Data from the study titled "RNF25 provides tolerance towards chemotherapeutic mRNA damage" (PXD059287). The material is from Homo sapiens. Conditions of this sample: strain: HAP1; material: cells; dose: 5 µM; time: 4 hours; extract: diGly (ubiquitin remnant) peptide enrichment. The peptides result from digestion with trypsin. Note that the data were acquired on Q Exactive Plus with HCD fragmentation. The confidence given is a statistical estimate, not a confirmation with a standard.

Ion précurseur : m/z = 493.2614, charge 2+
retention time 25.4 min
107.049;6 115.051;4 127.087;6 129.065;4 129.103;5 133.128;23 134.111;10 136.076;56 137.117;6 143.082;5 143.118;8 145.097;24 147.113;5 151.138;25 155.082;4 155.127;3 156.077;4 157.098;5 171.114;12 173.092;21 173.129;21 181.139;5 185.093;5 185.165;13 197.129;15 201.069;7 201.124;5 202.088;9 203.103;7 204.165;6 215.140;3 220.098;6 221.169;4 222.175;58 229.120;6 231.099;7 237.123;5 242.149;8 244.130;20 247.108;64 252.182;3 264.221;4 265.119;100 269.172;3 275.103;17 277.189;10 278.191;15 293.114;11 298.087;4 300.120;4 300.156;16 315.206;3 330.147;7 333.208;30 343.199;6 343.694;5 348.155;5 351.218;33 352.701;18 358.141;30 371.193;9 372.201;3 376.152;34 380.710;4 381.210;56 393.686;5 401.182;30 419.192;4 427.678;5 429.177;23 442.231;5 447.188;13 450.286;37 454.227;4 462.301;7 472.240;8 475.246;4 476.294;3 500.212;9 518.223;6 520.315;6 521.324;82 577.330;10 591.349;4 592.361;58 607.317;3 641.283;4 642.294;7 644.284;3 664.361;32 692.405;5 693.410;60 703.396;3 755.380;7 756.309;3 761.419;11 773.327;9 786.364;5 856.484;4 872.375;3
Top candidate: EYTAAVEAK[Label:2H(4)] - very high
Monoisotopic mass: 984.5066 Da | Cleavages seen: 7 of 8 | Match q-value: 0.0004 | Taxon: Homo sapiens | Neutral mass: 984.508 Da | Order taken from the database: E1-Y2
Marked peaks: 265.119: a2, 521.324: y5, 693.410: y7, 222.175: y2, 592.361: y6, 136.076: imm(Y), 450.286: y4, 376.152: b3-18, 351.218: y3, 333.208: y3-18, 151.138: y1, 145.097: internal TA-28, 133.128: y1-18, 173.092: internal TA, 244.130: internal TAA, 275.103: b2-18, 300.156: internal AVE, 447.188: b4-18, 171.114: internal AV, 293.114: b2, 134.111: y1-17, 371.193: internal AAVE, 242.149: internal AAV, 143.118: internal AV-28, 343.199: internal TAAV, 204.165: y2-18, 229.120: internal VE, 518.223: b5-18, 143.082: internal AA, 201.124: internal VE-28, 155.082: internal TA-18